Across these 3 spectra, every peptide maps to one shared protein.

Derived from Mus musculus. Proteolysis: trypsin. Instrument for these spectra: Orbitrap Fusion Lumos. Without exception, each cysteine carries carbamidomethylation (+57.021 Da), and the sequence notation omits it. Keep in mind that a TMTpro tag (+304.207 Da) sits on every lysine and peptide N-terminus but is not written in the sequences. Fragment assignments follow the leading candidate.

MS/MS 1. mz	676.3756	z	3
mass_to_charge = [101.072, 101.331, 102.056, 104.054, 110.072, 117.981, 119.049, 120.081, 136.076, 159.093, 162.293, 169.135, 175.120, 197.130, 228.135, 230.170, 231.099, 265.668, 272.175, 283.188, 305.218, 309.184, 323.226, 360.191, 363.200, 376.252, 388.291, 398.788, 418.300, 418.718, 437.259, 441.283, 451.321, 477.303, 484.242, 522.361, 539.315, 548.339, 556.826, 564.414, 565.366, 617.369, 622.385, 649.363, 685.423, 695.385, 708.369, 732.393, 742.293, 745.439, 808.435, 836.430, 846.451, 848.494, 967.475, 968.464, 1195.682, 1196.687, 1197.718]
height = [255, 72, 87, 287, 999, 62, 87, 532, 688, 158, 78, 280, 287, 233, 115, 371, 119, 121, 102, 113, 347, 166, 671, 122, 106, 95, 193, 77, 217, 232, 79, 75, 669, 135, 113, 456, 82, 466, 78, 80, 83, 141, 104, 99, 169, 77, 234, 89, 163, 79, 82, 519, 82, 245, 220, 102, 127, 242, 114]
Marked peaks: y1 at 451.321, y2 at 522.361, y3 at 685.423, y4 at 848.494, b1 at 376.252, b2 at 477.303, b3 at 548.339, b4 at 708.369, b5 at 836.430, b6 at 967.475, a5 at 808.435, Q immonium at 101.072, M immonium at 104.054, Y immonium at 136.076, intact tag at 305.218
Proposed sequence: ATACQMLVYYAK
P(correct): 0.99

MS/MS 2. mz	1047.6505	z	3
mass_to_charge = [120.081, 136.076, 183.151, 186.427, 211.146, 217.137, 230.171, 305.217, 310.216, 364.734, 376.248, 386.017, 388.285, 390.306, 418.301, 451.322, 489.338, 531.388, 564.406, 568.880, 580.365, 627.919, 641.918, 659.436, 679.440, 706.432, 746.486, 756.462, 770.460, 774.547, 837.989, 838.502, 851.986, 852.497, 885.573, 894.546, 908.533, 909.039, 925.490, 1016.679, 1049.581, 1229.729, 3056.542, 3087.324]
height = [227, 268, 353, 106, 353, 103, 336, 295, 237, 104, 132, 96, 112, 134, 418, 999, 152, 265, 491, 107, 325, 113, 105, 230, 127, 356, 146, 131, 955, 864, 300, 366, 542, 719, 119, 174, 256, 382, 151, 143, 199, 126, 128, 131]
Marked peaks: y1 at 451.322, y2 at 564.406, y4 at 774.547, y6 at 1016.679, b1 at 418.301, b2 at 531.388, b6++ at 641.918, b7++ at 706.432, b8++ at 770.460, b9++ at 851.986, b10++ at 908.533, y5-H2O at 885.573, a1 at 390.306, int LP-CO at 183.151, int LP at 211.146, int PLV at 310.216, F immonium at 120.081, Y immonium at 136.076, intact tag at 305.217, b10++ isotope at 909.039
Proposed sequence: ILGKDFEQYLPLVIEPLIK
P(correct): 0.99

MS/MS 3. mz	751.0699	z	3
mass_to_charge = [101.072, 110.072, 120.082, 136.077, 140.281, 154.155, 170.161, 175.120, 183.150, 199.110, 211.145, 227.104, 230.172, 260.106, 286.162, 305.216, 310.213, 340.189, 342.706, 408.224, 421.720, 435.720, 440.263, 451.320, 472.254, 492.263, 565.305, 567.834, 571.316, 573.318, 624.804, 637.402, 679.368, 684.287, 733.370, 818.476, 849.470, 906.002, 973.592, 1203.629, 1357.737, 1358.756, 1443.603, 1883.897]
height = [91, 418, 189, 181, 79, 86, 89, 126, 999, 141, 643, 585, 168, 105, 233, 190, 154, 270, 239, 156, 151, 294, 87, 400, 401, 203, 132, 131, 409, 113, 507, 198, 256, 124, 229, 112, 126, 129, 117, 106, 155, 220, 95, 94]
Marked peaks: y1 at 451.320, y2 at 637.402, b2 at 571.316, b2++ at 286.162, b3++ at 342.706, b4++ at 408.224, b5++ at 472.254, Q immonium at 101.072, H immonium at 110.072, intact tag at 305.216
Proposed sequence: EHIMQMLQSPDWK
P(correct): 0.99

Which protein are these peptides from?
Ran-binding protein 6 (Ranbp6, Q8BIV3).

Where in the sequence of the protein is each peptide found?
EHIMQMLQSPDWK (369-381), ILGKDFEQYLPLVIEPLIK (622-640), ATACQMLVYYAK (687-698).

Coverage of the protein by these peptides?
Sequence coverage is 4% (44 of 1105 residues).